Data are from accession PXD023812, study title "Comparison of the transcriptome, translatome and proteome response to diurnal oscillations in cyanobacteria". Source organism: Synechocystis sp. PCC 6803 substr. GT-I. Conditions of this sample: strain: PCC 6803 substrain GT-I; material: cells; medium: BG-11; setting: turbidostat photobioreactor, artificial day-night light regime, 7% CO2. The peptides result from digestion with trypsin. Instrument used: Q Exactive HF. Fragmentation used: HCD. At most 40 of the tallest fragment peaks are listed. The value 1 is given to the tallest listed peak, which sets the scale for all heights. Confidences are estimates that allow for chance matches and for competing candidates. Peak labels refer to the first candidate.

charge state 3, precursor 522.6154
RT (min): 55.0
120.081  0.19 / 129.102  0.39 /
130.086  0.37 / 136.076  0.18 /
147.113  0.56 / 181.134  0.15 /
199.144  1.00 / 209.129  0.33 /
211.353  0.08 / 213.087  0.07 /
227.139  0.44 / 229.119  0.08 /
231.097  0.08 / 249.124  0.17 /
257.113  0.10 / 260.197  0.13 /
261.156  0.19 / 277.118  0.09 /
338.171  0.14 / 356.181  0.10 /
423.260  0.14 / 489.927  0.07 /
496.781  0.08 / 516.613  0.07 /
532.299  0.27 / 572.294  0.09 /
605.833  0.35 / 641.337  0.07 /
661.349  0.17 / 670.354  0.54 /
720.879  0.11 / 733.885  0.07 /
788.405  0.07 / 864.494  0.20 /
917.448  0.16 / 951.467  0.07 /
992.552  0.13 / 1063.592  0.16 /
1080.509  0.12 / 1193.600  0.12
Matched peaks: 199.14 -> a(2), 147.11 -> y(1), 670.35 -> y(11)^2+, 227.14 -> b(2), 129.10 -> y(1)-H2O, 130.09 -> y(1)-NH3, 605.83 -> y(10)^2+, 209.13 -> b(2)-H2O, 532.30 -> y(9)^2+, 864.49 -> y(7), 120.08 -> imm. F, 136.08 -> imm. Y, 661.35 -> y(11)-H2O^2+, 249.12 -> int EF-CO, 1063.59 -> y(9), 338.17 -> b(3)-H2O, 423.26 -> y(3), 992.55 -> y(8), 260.20 -> y(2), 720.88 -> y(12)^2+, 356.18 -> b(3), 572.29 -> b(10)^2+, 277.12 -> int EF, 496.78 -> y(8)^2+, 231.10 -> int TE, 516.61 -> prec-H2O^3+, 213.09 -> int TE-H2O
What it could be:
1. [Delta:H(2)C(2)]-VTEFAQGLRDYLK, fair